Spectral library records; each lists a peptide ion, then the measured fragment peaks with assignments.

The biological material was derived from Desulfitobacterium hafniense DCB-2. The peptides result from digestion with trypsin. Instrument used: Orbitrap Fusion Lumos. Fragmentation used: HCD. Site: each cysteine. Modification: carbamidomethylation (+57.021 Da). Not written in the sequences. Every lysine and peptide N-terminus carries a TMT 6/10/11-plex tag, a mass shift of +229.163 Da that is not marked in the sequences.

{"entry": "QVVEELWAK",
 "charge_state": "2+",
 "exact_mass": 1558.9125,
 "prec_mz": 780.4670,
 "Mz": [159.092,173.150,176.160,178.251,188.161,230.171,247.198,330.235,358.230,376.277,429.304,434.262,447.315,457.299,477.326,548.349,556.368,564.357,633.394,657.416,661.433,685.410,736.405,746.477,762.420,786.457,814.452,875.520,899.540,927.536,1004.562,1085.620,1103.630,1113.614,1184.653,1202.697,1401.793,1402.790,1404.801,1405.799],
 "intensity": [0.072,0.060,0.084,0.139,0.084,1.000,0.071,0.273,0.704,0.460,0.157,0.072,0.369,0.508,0.059,0.086,0.253,0.394,0.329,0.061,0.055,0.296,0.080,0.183,0.059,0.121,0.649,0.156,0.079,0.448,0.179,0.087,0.216,0.118,0.087,0.138,0.149,0.158,0.083,0.090],
 "ann": ["imm. W","","","","","cleaved tag","","a1+","b1+","y1+","a2+","","y2+","b2+","","","b3+","","y3+","a4+","","b4+","","y4+","","a5+","b5+","y5+","a6+","b6+","y6+","y7-H2O+","y7+","b7+","b8+","y8+","","","",""]}
Assignment confidence: 0.99